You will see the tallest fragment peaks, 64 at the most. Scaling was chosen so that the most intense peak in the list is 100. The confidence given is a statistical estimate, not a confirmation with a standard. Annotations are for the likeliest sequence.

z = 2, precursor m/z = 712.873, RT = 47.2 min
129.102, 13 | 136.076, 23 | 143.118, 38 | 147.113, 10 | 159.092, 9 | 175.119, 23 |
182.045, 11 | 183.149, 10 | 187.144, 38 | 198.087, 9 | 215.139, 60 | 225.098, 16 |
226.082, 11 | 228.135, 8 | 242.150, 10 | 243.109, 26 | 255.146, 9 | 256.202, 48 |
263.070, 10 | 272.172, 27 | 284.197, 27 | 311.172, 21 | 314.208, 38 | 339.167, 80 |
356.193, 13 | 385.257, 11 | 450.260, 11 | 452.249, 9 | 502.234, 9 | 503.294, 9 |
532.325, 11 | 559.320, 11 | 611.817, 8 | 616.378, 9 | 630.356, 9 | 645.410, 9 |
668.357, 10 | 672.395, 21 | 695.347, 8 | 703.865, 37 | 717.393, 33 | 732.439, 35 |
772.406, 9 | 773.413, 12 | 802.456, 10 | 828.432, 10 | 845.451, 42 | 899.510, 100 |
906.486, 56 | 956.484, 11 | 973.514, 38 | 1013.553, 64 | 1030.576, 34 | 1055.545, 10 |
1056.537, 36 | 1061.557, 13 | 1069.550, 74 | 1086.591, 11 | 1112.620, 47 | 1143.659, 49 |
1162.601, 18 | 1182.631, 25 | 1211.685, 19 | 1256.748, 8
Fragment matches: y(1) +R at 175.119; y(2) +P at 272.172; y(3) +L at 385.257; y(4) +F at 532.325; y(5) +L at 645.410; y(6) +S at 732.439; y(7) +C(pam) at 906.486; y(8) +Y at 1069.550; y(9) +I at 1182.631; b(2) +QN at 243.109; b(3) +I at 356.193; y(2)-NH3 at 255.146; b(2)-H2O at 225.098; b(2)-NH3 at 226.082; b(3)-NH3 at 339.167; b(4)-NH3 at 502.234; precursor-H2O^2 at 703.865; immonium Y at 136.076
Hits:
- QNIYC(pam)SLFLPR [90%]
Formula: C65H101N17O17S
Intensity explained: 32%
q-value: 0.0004
Precursor neutral mass: 1423.731 Da
Residues the ladder does not order: Q1-N2

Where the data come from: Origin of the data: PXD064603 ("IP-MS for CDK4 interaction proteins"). The sample derives from Homo sapiens. Experimental condition: strain: HEK-293T; material: cells; genotype: Flag empty vector; treatment: anti-Flag immunoprecipitation; time: 48 h after transfection; extract: Flag M2-agarose pull-down, SDS-PAGE. The proteins had been digested by trypsin. MS instrument: Orbitrap Fusion Lumos | fragmentation: HCD.